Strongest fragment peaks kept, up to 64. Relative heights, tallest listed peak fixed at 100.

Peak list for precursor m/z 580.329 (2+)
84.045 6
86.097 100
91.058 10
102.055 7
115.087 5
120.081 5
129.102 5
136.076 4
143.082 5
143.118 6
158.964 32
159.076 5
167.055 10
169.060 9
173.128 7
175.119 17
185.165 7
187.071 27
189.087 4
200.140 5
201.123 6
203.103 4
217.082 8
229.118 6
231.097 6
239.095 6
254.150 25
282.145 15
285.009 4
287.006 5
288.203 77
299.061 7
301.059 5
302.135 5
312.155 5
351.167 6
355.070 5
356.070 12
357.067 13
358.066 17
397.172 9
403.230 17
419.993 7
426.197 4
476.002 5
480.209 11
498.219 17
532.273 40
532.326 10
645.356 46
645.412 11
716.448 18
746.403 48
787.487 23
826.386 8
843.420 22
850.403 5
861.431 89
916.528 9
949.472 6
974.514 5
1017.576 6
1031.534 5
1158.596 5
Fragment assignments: [(175.119, "y1 +R"), (288.203, "y2 +L"), (532.326, "y4 +MI"), (645.412, "y5 +I"), (716.448, "y6 +A"), (787.487, "y7 +A"), (916.528, "y8 +E"), (1017.576, "y9 +T"), (143.082, "b2 +AA"), (426.197, "b5-H2O"), (115.087, "a2"), (302.135, "int(ATE)"), (84.045, "immonium E-H2O"), (86.097, "immonium L/I"), (102.055, "immonium E")]
Proposed sequence: AATEAAIMILR - very high
PTMs: none
Calculated monoisotopic mass: 1158.6431 Da
Explained intensity: 32%
Bonds covered: 8 of 10
Taxon: Candidatus Nitrosocaldus
Precursor neutral mass: 1158.643 Da
Order taken from the database: M8-I9

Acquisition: Source organism: Candidatus Nitrosocaldus cavascurensis. The study investigates the subunit composition of the archaeal ammonia monooxygenase (AMO) complex using blue-native PAGE complexome profiling of membrane protein complexes. This dataset covers the thermophilic ammonia-oxidizing archaeon Nitrosocaldus cavascurensis, grown as a bioreactor batch culture; selected gel bands from one membrane preparation were analysed by mass spectrometry. Sample conditions: material: cell membrane fraction; medium: freshwater medium with 1 mM ammonium chloride and 1 mM pyruvate; setting: bioreactor batch culture at 68 °C, pH 7.0; extract: n-dodecyl-beta-D-maltoside solubilized membrane proteins, blue-native PAGE gel bands. The protease used was trypsin. Instrument of acquisition: Q Exactive HF. The software merged each recognised isotope cluster into one peak at charge 1.